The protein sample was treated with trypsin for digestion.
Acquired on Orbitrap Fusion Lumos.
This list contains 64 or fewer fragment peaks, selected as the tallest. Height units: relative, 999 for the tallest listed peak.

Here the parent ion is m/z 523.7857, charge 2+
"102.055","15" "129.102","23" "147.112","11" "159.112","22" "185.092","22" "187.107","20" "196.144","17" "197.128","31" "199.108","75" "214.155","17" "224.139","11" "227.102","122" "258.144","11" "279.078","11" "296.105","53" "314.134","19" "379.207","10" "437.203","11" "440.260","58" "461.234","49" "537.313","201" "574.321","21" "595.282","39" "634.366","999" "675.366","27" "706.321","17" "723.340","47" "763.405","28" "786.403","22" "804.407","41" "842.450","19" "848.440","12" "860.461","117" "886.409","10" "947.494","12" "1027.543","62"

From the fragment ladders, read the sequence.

The neutral mass of the precursor (m/z 523.7857, 2+) is 1045.557 Da.

Take water plus a proton (19.018) as the start and read the y series from the C-terminus:
y? 440.260: +421.242 = a gap, left open
y? 537.313: +97.053 = P
y? 634.366: +97.053 = P
y? 763.405: +129.039 = E
y? 860.461: +97.056 = P
y? 947.494: +87.033 = S
Intact peptide (MH+) less the final y ion: 99.07 = V

Sequence with mass gaps: VSPEPP<gap 421.242>.

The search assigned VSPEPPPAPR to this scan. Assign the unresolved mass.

- PAPR: calculated 421.244, observed 421.242
Calculated mass 1045.556 Da; observed 1045.557 Da.

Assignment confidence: confident
What each peak is: 440.260 [y4] | 537.313 [y5 +P] | 634.366 [y6 +P] | 763.405 [y7 +E] | 860.461 [y8 +P] | 947.494 [y9 +S] | 187.107 [b2 +VS] | 842.450 [y8-H2O] | 159.112 [a2] | 185.092 [SP internal] | 199.108 [PE-CO internal] | 227.102 [PE internal] | 314.134 [SPE internal] | 102.055 [imm E]